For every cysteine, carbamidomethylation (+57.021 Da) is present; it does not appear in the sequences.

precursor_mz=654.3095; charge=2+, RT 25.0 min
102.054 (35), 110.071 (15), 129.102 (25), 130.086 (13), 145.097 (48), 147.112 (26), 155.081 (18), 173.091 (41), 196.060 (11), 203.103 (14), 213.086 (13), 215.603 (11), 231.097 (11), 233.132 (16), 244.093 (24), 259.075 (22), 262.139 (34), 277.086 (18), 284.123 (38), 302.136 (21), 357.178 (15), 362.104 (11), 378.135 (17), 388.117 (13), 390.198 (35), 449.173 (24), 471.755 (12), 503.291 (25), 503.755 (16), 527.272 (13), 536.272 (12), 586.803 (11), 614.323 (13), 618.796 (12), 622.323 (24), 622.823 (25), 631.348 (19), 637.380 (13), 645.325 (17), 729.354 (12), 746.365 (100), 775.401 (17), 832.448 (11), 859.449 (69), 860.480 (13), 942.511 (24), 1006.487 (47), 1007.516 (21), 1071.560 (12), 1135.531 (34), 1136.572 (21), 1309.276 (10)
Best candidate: ATEM[Oxidation]IDQLQDK
Estimated confidence: almost certain
Elemental formula: C53H90N14O22S
Explained intensity: 72%
Bonds covered: 10 of 10
Source protein: Nesprin-1 (SYNE1, Q8NF91)
Taxon: Homo sapiens
Precursor neutral mass: 1306.604 Da
Order not fixed by the main ion series: none
Fragment matches: imm(E) = 102.054, y1-H2O+ = 129.102, y1-NH3+ = 130.086, a2+ = 145.097, y1+ = 147.112, b2-H2O+ = 155.081, b2+ = 173.091, internal TE-CO = 203.103, internal TE-H2O = 213.086, internal TE = 231.097, internal DQ = 244.093, internal EM[Oxidation]-H2O = 259.075, y2+ = 262.139, internal EM[Oxidation] = 277.086, b3-H2O+ = 284.123, b3+ = 302.136, internal IDQ = 357.178, internal TEM[Oxidation] = 378.135, y3+ = 390.198, b4+ = 449.173, y4+ = 503.291, y8++ = 503.755, y5-NH3+ = 614.323, y10++ = 618.796, y5+ = 631.348, y6-NH3+ = 729.354, y6+ = 746.365, y7+ = 859.449, y8+ = 1006.487, y9+ = 1135.531

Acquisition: The sample comes from Homo sapiens. Protein cleavage by trypsin. Which fragmentation method? HCD.